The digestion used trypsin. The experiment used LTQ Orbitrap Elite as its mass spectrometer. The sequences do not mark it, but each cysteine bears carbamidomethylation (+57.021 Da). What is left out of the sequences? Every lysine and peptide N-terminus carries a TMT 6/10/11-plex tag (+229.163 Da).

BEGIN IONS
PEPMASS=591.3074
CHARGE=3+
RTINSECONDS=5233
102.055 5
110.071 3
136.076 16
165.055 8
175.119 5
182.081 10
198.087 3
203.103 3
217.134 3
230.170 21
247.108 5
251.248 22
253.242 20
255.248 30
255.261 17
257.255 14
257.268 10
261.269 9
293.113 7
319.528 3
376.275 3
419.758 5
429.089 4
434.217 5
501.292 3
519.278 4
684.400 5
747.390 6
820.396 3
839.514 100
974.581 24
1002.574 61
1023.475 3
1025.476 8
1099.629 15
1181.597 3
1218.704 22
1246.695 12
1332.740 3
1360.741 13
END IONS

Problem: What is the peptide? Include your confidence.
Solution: HKDYPFNTEY
Est. probability: 99%

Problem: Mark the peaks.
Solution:
m/z 182.081: y1
m/z 839.514: b3
m/z 1002.574: b4
m/z 1099.629: b5
m/z 1246.695: b6
m/z 1360.741: b7
m/z 293.113: y2-H2O
m/z 974.581: a4
m/z 1218.704: a6
m/z 1332.740: a7
m/z 102.055: imm E
m/z 110.071: imm H
m/z 136.076: imm Y
m/z 230.170: tag ion

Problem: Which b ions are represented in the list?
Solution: b3, b4, b5, b6 and b7.

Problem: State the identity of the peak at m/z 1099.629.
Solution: It is b5 at m/z 1099.629: the first 5 residues (HKDYP), charge 1+.

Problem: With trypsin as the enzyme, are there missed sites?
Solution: 1 altogether: after K2.